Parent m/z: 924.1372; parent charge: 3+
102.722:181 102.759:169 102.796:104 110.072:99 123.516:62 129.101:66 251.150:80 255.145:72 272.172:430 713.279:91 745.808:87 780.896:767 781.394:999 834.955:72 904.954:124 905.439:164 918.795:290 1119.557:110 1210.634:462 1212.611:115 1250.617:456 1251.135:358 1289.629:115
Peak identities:
immonium H: 110.072
b2: 251.150
y2-NH3: 255.145
y2: 272.172
y13^2: 780.896
y13^2 iso1: 781.394
b10: 1210.634
b22-H2O^2: 1289.629
Call: HLLIFERGEDVRDEIYPESAEPR (confidence 60%); else other (confidence 40%)
Neutral mass: 2769.390 Da

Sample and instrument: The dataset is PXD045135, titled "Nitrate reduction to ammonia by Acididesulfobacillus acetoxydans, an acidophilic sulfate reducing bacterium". Source species: Acididesulfobacillus acetoxydans. Cleavage enzyme: trypsin. Instrument = Orbitrap Exploris 480; fragmentation = HCD.